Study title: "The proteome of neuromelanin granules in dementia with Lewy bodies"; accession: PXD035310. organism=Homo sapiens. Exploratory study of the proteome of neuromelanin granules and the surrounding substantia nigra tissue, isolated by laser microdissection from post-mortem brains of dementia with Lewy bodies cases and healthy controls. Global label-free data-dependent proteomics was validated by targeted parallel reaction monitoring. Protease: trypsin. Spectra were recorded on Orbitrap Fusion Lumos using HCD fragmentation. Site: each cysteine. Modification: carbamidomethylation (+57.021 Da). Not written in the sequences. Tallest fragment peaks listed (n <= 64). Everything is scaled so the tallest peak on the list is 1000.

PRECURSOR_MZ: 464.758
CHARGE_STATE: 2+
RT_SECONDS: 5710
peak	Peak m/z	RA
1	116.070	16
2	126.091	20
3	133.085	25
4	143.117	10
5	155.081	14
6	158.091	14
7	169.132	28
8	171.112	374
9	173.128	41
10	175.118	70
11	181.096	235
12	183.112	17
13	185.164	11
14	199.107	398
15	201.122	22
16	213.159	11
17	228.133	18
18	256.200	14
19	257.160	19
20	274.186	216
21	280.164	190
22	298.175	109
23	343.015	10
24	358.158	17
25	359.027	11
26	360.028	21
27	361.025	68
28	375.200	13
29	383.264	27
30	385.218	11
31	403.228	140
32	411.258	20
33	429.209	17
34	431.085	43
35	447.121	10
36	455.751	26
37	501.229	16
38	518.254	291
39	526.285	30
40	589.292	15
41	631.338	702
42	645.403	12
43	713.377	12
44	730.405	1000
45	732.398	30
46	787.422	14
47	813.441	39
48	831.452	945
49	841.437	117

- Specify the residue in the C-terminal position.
  The residue is arginine (R).

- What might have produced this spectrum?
  PTVIDEVR
Confidence: near certain

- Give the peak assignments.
  158.091 (y1-NH3), 171.112 (a2), 173.128 (int TV-CO), 175.118 (y1), 181.096 (b2-H2O), 183.112 (int TV-H2O), 185.164 (int VI-CO), 199.107 (b2), 201.122 (int TV), 213.159 (int VI), 257.160 (y2-NH3), 274.186 (y2), 280.164 (b3-H2O), 298.175 (b3), 358.158 (int IDE), 383.264 (a4), 385.218 (y3-H2O), 403.228 (y3), 411.258 (b4), 455.751 (p-H2O^2), 501.229 (y4-NH3), 518.254 (y4), 526.285 (b5), 631.338 (y5), 713.377 (y6-NH3), 730.405 (y6), 813.441 (y7-H2O), 831.452 (y7)

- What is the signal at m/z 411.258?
  That peak, m/z 411.258, is b4: the first 4 residues (PTVI), charge 1+.